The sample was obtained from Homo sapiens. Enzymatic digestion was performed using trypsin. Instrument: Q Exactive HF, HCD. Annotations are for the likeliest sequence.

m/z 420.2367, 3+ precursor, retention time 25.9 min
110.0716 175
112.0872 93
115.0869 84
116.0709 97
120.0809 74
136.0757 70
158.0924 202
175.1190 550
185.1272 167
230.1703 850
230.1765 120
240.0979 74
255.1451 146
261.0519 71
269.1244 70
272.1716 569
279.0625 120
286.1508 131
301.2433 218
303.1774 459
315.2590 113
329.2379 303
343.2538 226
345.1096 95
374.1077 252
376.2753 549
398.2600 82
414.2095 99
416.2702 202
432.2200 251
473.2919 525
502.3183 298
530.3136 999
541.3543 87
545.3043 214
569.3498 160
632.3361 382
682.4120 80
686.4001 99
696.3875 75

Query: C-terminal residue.
R (arginine).

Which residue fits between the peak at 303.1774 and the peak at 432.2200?
Observed 129.0426, residue mass 129.0426, matched to glutamate (E).

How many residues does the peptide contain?
The peptide has 10 residues.

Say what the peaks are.
* 175.12 = y1
* 303.18 = y2
* 432.22 = y3
* 545.30 = y4
* 632.34 = y5
* 329.24 = b1
* 416.27 = b2
* 473.29 = b3
* 530.31 = b4
* 158.09 = y1-NH3
* 286.15 = y2-NH3
* 414.21 = y3-H2O
* 398.26 = b2-H2O
* 696.39 = b6-H2O
* 301.24 = a1
* 502.32 = a4
* 112.09 = Imm-R-NH3
* 230.17 = tag ion

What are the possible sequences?
[+229.1629]-VSGGPSLEQR (99%)

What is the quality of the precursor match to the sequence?
The expected m/z is 420.2366, making the error +0.2 ppm.

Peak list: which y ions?
y1, y2, y3, y4 and y5.

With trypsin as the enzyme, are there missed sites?
No site was missed.

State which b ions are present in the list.
b1, b2, b3 and b4.